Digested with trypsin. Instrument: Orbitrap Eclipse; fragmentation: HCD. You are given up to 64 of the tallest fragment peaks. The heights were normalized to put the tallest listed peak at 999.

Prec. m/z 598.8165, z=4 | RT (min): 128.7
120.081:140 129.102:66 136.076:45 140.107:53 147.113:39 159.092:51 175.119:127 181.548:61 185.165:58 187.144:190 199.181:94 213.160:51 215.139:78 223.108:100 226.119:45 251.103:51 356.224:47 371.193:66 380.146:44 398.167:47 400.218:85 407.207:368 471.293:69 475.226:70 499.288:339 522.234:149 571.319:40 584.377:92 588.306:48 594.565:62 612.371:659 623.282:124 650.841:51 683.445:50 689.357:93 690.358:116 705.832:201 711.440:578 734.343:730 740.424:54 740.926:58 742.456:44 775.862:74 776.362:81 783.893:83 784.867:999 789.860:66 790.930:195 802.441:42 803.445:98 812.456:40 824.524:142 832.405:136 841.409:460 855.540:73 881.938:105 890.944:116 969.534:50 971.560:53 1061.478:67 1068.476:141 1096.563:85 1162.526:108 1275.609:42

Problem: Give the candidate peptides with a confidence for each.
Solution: KGDVVIVLTGWRPGSGFTN[Deamidated]TMR (very high)

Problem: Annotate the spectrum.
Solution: 175.12: y1+; 407.21: y3+; 522.23: y4+; 623.28: y5+; 1068.48: y10+; 705.83: y12++; 734.34: y13++; 784.87: y14++; 841.41: y15++; 890.94: y16++; 400.22: b4+; 499.29: b5+; 612.37: b6+; 711.44: b7+; 356.22: b7++; 824.52: b8+; 775.86: y14-H2O++; 832.41: y15-H2O++; 881.94: y16-H2O++; 803.45: b16-NH3++; 471.29: a5+; 584.38: a6+; 683.45: a7+; 594.57: parent-NH3++++; 185.17: internal VI-CO; 187.14: internal LT-CO; 213.16: internal VI; 215.14: internal LT; 371.19: internal GDVV; 120.08: imm(F); 159.09: imm(W); 776.36: y14-H2O++ isotope

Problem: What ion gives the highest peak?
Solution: At m/z 784.867 the ion is y14++, which denotes the last 14 residues (TGWRPGSGFTNTMR), charge 2+.

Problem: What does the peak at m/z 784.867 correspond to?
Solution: The peak at m/z 784.867 is the ion y14++, which here means the last 14 residues (TGWRPGSGFTNTMR), charge 2+.

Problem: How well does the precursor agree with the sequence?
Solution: The deviation from the calculated m/z of 598.8165 is 0.0 ppm.